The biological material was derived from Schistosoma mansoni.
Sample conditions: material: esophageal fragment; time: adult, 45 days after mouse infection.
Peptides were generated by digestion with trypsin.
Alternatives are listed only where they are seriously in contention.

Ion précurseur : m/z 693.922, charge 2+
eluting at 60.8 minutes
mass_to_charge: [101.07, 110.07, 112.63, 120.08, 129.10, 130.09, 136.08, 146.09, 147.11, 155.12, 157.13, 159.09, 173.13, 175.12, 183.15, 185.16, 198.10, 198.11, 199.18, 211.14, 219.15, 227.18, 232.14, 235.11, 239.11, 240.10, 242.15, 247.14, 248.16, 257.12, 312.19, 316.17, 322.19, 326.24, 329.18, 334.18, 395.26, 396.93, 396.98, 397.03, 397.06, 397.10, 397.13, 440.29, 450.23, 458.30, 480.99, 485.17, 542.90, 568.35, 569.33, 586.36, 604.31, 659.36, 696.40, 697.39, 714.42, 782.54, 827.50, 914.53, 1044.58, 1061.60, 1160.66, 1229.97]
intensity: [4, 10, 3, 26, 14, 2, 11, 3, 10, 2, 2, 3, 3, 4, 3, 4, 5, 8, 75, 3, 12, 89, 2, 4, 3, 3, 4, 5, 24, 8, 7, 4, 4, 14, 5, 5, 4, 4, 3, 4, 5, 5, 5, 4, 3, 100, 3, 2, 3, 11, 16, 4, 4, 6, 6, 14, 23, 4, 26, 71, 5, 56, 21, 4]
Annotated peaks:
101.07 imm. Q
120.08 imm. F
129.10 y1-H2O
130.09 y1-NH3
147.11 y1
183.15 int(PI-CO)
199.18 a2
211.14 int(PI)
219.15 int(VF-CO)
227.18 b2
235.11 int(FS)
242.15 int(IQ)
247.14 int(VF)
248.16 y2
257.12 int(QQ)
312.19 int(PIT)
316.17 int(VFS-H2O)
326.24 b3
329.18 int(SIQ)
334.18 int(VFS)
440.29 y4-H2O
458.30 y4
568.35 y5-H2O
569.33 y5-NH3
586.36 y5
696.40 y6-H2O
697.39 y6-NH3
714.42 y6
827.50 y7
914.53 y8
1044.58 y9-NH3
1061.60 y9
1160.66 y10
Best hit: LLVFSIQQPITK [0.99]
Modifications: none
Elemental formula: C66H111N15O17
Theoretical neutral mass: 1385.8282 Da
Share of listed intensity explained: 84%
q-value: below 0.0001
Neutral mass: 1385.829 Da